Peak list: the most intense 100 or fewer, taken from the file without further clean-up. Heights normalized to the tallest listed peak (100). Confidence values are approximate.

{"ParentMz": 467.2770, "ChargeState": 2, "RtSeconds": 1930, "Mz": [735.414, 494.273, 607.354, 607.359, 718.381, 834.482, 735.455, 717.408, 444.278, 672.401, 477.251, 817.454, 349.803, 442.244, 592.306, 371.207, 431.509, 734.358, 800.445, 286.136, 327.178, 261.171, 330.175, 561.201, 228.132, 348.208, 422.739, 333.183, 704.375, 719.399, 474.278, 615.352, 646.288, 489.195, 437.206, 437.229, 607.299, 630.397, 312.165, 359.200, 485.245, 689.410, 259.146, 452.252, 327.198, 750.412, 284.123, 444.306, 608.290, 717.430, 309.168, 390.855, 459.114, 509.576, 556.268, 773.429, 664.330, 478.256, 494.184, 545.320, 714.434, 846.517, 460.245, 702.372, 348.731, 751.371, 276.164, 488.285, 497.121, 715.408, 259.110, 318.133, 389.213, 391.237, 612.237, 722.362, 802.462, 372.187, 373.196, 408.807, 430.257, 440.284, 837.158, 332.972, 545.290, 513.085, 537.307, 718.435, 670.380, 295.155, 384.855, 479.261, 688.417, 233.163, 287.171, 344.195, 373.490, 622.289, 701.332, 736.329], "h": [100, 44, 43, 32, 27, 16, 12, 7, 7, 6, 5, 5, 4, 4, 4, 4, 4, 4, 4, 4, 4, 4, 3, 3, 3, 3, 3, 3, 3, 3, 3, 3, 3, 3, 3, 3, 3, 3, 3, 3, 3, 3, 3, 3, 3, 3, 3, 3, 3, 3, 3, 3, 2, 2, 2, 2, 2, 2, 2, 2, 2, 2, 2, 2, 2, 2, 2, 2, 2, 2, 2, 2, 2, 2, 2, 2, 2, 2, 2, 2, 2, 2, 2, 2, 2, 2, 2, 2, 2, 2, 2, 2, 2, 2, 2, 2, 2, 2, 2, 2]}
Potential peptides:
* VVQLFATR: 0.99
PTMs: none; Molecular formula: C43H72N12O11; Error: -5.2 ppm; Explained intensity: 51%; Source protein: TonB-dependent receptor (CCNA_01830, A0A0H3CAE7); Taxon: Caulobacter vibrioides; Residues whose order the peaks leave open: F5-A6, T7-R8
Assignments: 228.132 (int VQ), 276.164 (y2), 327.198 (b3), 330.175 (y3-NH3), 359.200 (y6-H2O²⁺), 440.284 (b4), 477.251 (y4-NH3), 478.256 (y4-NH3 M+1), 488.285 (int VQLF), 494.273 (y4), 607.354 (y5), 717.408 (y6-H2O), 718.381 (y6-NH3), 735.414 (y6), 817.454 (y7-NH3), 834.482 (y7)

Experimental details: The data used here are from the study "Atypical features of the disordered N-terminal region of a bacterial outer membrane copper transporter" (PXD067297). Species sampled: Caulobacter vibrioides NA1000. Cleaved with trypsin. What were the spectra measured on? timsTOF Pro.